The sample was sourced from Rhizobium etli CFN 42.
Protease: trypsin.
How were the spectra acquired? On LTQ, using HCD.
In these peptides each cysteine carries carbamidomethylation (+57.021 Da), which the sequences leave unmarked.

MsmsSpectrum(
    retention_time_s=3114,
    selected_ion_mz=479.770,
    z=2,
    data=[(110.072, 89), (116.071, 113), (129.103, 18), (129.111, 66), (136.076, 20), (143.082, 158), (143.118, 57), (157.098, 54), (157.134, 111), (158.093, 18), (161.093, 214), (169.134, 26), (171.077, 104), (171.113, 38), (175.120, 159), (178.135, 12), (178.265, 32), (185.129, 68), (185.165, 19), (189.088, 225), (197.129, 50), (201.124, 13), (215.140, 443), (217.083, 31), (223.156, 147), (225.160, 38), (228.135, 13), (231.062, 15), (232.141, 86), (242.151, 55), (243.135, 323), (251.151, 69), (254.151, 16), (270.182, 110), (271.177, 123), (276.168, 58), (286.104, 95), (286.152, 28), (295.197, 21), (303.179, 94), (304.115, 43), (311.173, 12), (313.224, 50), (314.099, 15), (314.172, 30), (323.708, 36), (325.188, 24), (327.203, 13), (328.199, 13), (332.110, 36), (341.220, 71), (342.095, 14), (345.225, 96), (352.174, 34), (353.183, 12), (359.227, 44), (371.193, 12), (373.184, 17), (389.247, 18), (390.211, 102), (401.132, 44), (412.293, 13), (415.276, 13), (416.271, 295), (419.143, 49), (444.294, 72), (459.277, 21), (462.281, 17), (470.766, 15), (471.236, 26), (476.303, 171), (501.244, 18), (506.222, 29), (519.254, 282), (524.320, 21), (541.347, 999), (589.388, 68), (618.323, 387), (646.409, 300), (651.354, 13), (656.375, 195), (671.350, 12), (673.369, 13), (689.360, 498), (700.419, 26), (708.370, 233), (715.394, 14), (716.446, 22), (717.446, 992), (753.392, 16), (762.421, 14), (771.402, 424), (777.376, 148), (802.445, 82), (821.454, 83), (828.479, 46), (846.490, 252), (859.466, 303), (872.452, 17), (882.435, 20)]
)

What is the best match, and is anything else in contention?
VGLAVESQR
Probability: 0.99

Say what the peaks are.
129.103 → a2
157.098 → b2
158.093 → y1-NH3
175.120 → y1
242.151 → int. GLA
270.182 → b3
286.152 → y2-NH3
303.179 → y2
313.224 → a4
341.220 → b4
373.184 → y3-NH3
390.211 → y3
470.766 → precursor-H2O^2+
501.244 → y4-H2O
519.254 → y4
618.323 → y5
671.350 → y6-H2O
689.360 → y6
802.445 → y7
859.466 → y8
Looks chimeric with: STDDPVLGR/2 at m/z 480.24, with b2 189.088, y2 232.141, b3 304.115, y3 345.225, b4 419.143, y4 444.294, y5 541.347, y6 656.375, y7 771.402, y8 872.452